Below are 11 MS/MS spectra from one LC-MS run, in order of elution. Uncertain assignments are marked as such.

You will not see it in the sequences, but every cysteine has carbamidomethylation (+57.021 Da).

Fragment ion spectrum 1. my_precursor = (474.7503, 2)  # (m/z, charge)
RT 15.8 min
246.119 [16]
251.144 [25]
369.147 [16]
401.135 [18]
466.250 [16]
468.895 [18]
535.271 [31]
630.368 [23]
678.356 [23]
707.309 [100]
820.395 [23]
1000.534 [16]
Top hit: KLGDCISR
Certainty: 0.90
Modified residues: only the fixed ones
Peak annotations:
y_4: 535.271
y_6: 707.309
y_7: 820.395

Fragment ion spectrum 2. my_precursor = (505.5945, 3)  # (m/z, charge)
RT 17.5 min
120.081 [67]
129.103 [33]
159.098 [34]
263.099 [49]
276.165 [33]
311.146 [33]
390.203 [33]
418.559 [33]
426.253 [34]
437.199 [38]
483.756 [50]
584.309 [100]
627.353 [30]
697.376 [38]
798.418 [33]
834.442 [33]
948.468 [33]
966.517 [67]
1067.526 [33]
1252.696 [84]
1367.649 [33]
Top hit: FDGKTPATLGHNTR
Certainty: 0.90
Modified residues: none
Peak annotations:
immonium F: 120.081
b_2: 263.099
y_2: 276.165
y_3: 390.203
y_9^2: 483.756
y_6: 697.376
y_7: 798.418
y_9: 966.517
y_12: 1252.696

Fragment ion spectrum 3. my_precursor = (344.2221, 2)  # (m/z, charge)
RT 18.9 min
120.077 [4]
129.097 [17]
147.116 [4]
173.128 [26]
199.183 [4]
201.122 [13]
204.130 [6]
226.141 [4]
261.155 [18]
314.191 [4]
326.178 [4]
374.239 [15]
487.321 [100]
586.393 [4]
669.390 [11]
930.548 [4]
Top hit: TVIIGGK
Certainty: 0.99
Modified residues: none
Peak annotations:
a_2: 173.128
b_2: 201.122
y_3: 261.155
y_4: 374.239
y_5: 487.321
y_6: 586.393

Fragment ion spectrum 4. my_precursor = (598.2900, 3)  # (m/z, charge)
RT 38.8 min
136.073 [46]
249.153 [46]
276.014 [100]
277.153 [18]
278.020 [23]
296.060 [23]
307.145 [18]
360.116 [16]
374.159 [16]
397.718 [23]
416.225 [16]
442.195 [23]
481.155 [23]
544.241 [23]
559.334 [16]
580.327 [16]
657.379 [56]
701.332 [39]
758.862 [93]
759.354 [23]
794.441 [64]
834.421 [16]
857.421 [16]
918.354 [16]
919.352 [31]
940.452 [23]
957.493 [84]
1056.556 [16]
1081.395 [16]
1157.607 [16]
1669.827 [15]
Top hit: YLDEDTVYHLQPSGR
Certainty: 0.99
Modified residues: none
Peak annotations:
immonium Y: 136.073
b_2: 277.153
y_7^2: 397.718
y_4: 416.225
y_6: 657.379
y_12^2: 701.332
y_13^2: 758.862
y_7: 794.441
y_8-NH3: 940.452
y_8: 957.493
y_9: 1056.556
y_10: 1157.607

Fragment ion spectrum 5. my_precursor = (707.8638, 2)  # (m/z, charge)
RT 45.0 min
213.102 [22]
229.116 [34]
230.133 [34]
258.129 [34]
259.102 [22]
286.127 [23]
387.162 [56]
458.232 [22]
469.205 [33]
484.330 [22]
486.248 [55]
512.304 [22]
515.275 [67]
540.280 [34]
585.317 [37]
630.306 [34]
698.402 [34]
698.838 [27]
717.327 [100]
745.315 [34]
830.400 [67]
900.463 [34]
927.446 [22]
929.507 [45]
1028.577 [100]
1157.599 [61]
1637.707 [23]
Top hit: WAEVVLSDPEAAK
Certainty: 0.90
Modified residues: none
Peak annotations:
a_2: 230.133
b_2: 258.129
b_3: 387.162
y_5: 515.275
y_6: 630.306
b_8: 900.463
y_9: 929.507
y_10: 1028.577
y_11: 1157.599

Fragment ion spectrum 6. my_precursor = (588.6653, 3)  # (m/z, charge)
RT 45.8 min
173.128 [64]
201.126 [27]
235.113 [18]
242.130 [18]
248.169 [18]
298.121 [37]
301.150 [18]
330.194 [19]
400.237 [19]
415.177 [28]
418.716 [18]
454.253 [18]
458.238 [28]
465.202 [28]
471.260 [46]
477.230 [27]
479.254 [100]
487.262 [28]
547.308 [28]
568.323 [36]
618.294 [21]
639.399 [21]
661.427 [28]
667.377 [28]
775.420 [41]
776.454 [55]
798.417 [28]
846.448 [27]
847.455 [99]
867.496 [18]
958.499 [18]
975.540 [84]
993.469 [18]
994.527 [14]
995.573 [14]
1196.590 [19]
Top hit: NSRLPVMVWIHGGGLK
Certainty: 0.90
Modified residues: none
Peak annotations:
b_4: 471.260
b_5: 568.323
b_6: 667.377
b_7: 798.417

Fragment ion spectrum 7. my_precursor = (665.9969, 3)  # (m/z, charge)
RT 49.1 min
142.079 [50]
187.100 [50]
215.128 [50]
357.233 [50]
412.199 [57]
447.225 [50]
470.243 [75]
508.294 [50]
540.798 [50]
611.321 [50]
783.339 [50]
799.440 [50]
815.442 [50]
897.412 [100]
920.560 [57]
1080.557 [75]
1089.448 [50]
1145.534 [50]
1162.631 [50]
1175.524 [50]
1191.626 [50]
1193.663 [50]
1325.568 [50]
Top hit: DVEGCQNLCTLVVHVPR
Certainty: 0.90
Modified residues: only the fixed ones
Peak annotations:
y_4: 508.294
y_9^2: 540.798
y_8: 920.560
y_10: 1193.663

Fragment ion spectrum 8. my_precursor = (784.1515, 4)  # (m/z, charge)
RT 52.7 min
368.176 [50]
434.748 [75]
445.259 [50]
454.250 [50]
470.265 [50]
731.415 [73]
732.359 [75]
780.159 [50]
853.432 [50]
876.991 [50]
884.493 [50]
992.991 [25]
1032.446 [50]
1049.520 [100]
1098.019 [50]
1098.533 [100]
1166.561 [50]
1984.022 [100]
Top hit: YRGIIQHAPNLENIELYWNSYNNRR
Certainty: 0.60
Peak annotations:
b_7^2: 434.748
y_3: 445.259
b_8^2: 470.265
b_6: 731.415
y_17^3: 732.359
y_16^2: 1049.520
y_17^2: 1098.019

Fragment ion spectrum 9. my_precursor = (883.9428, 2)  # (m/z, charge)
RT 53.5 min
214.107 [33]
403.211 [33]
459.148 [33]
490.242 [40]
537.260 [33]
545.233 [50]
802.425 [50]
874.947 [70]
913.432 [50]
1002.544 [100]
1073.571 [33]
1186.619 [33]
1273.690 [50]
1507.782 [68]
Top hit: QMSFSLAAEPIQGPYK
Certainty: 0.90
Modified residues: none
Peak annotations:
precursor-H2O^2: 874.947
y_9: 1002.544
y_10: 1073.571
y_12: 1273.690
y_14: 1507.782

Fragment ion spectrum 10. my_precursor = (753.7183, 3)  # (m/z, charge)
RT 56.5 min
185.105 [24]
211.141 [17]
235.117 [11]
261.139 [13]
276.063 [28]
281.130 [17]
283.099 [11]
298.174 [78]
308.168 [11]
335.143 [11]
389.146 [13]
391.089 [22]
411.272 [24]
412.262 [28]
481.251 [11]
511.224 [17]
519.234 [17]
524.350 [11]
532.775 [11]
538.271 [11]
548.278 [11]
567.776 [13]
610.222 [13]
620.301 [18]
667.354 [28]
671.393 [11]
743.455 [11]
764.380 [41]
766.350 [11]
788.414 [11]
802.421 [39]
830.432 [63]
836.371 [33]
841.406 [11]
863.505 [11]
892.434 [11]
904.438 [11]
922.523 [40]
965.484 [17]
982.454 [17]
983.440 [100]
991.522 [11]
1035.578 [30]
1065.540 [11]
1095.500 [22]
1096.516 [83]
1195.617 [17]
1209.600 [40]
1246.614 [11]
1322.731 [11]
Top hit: FRLSYYPHCLASFTELVR
Certainty: 0.60
Peak annotations:
b_8^2: 532.775
b_5: 667.354
a_6: 802.421
b_6: 830.432
y_9: 1035.578
y_10: 1195.617

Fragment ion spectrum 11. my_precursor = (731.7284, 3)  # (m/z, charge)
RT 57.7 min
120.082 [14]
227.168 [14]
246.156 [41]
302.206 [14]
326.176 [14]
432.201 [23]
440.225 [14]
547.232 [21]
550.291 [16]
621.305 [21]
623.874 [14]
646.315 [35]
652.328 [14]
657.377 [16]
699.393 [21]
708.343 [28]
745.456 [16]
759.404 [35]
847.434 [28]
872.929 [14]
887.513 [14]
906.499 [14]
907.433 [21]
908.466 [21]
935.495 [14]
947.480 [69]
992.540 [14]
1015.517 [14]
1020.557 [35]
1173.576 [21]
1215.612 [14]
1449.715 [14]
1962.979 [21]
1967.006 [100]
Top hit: LIPPFHAASAQLTSLVDADAR
Certainty: 0.90
Modified residues: none
Peak annotations:
immonium F: 120.082
y_2: 246.156
y_6: 646.315
y_7: 759.404
y_18^2: 935.495
y_9: 947.480
y_19: 1967.006

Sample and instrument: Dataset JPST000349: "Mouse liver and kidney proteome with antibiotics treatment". The sample is from Mus musculus. enzyme=trypsin. Spectra were acquired on TripleTOF 5600.